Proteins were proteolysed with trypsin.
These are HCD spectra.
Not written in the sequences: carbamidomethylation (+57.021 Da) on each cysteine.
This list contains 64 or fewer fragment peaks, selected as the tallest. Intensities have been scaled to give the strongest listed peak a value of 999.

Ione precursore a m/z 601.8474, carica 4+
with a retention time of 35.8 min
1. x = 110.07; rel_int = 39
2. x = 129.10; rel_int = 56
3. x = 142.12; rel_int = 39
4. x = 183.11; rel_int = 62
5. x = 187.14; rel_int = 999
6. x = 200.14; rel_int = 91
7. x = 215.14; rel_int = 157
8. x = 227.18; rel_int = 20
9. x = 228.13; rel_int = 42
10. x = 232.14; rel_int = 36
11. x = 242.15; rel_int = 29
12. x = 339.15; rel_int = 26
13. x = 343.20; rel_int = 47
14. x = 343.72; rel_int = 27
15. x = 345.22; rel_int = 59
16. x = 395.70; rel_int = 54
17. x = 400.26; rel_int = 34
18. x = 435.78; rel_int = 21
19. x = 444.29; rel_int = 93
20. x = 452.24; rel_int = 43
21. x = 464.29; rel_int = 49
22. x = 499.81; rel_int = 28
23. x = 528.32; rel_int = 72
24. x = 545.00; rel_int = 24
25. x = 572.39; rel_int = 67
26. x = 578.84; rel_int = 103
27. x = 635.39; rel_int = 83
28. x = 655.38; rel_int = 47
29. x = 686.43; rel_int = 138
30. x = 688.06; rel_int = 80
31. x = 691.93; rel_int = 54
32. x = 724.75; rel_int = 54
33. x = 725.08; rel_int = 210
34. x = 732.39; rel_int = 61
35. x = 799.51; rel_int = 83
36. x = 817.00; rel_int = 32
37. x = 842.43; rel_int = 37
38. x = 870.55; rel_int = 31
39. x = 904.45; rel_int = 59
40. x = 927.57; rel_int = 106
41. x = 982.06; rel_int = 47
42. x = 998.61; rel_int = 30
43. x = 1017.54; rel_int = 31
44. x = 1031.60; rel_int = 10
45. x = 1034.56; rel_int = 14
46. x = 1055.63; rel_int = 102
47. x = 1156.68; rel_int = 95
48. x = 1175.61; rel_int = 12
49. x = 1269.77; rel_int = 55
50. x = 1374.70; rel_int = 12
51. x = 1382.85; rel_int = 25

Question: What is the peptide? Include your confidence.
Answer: TIQVENSHLILTGAGALNKVLGR (99%)

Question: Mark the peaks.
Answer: imm. H = 110.07; a2 = 187.14; QV-CO internal = 200.14; b2 = 215.14; LI internal = 227.18; QV internal = 228.13; y2 = 232.14; IQ internal = 242.15; b3 = 343.20; y6^2 = 343.72; y3 = 345.22; y7^2 = 400.26; y8^2 = 435.78; y4 = 444.29; y9^2 = 464.29; y10^2 = 499.81; y11^2 = 528.32; y16^3 = 545.00; y5 = 572.39; y12^2 = 578.84; y13^2 = 635.39; y6 = 686.43; y20^3 = 688.06; y14^2 = 691.93; b21^3 = 725.08; y7 = 799.51; y16^2 = 817.00; y8 = 870.55; y9 = 927.57; y19^2 = 982.06; y10 = 998.61; y20^2 = 1031.60; y11 = 1055.63; y12 = 1156.68; y13 = 1269.77; y14 = 1382.85

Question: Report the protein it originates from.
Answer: Acetyl-CoA carboxylase 1 (ACACA, Q13085), residues 1838 to 1860.

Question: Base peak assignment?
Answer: You are looking at a2 at m/z 187.14, which corresponds to the first 2 residues (TI), charge 1+, minus CO.